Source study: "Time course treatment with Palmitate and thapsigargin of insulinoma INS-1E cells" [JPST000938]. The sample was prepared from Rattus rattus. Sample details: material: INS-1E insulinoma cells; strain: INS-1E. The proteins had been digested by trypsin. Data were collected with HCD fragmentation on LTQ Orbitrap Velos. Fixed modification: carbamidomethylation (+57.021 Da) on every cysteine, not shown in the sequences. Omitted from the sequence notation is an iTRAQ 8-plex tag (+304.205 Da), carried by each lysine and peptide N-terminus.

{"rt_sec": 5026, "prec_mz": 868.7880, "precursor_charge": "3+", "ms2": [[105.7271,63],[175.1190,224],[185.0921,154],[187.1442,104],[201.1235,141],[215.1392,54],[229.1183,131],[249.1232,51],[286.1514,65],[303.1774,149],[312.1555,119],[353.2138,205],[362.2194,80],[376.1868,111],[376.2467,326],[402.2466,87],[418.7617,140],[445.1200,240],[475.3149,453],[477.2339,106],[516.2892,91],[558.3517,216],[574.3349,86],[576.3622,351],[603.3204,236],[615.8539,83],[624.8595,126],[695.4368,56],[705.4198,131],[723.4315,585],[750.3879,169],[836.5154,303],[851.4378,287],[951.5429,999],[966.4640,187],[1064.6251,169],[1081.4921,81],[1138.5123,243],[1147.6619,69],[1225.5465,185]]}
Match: AVTFIDLTTLSGDDTFSNVQR
Assignment confidence: 99%
Chemical formula: C107[13C]7H182N29[15N]O39; Share of listed intensity explained: 83%; Bond coverage: 18 of 20; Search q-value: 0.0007
Labelled peaks:
175.12: y1
187.14: LT-CO internal
201.12: VT internal
215.14: LT internal
229.12: ID internal
249.12: TF internal
286.15: y2-NH3
303.18: y2
376.19: FID internal
376.25: b1
402.25: y3
475.31: b2
477.23: TFID internal
516.29: y4
558.35: b3-H2O
576.36: b3
603.32: y5
695.44: a4
705.42: b4-H2O
723.43: b4
750.39: y6
836.52: b5
851.44: y7
951.54: b6
966.46: y8
1064.63: b7
1081.49: y9
1138.51: y10
1147.66: b8-H2O
1225.55: y11